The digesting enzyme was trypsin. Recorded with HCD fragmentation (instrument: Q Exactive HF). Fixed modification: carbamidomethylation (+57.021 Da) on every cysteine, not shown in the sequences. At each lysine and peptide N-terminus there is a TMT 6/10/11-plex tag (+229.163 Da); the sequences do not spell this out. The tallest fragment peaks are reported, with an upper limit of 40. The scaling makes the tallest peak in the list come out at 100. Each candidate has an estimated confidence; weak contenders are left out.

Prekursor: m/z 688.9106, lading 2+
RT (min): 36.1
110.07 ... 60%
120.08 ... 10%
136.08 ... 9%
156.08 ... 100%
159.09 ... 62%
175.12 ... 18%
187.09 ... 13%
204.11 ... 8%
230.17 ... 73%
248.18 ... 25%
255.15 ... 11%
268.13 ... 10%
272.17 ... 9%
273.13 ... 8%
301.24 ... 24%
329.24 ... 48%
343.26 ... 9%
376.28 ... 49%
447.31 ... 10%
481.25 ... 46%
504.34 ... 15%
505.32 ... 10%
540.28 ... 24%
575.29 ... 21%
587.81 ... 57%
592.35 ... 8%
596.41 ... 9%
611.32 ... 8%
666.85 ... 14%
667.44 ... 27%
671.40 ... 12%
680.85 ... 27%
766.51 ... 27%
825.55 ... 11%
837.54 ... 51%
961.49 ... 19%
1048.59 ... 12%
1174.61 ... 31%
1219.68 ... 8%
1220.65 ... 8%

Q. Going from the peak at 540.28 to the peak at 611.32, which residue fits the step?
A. It works out to 71.04, which fits alanine (A) (residue mass 71.04).

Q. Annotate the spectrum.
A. 110.07 immonium H; 156.08 y1; 230.17 cleaved tag; 255.15 y2; 301.24 a1; 329.24 b1; 540.28 y5; 596.41 b4; 611.32 y6; 667.44 b5; 766.51 b6; 837.54 b7; 1048.59 y11

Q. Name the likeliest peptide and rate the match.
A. VPAVAVAPTSVH (prob. 0.99)

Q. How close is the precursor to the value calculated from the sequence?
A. Calculation gives m/z 688.9086, hence an error of +2.9 ppm.

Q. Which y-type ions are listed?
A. y1, y2, y5, y6 and y11.

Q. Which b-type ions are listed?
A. b1, b4, b5, b6 and b7.

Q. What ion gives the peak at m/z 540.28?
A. It is y5 at m/z 540.28: the last 5 residues (PTSVH), charge 1+.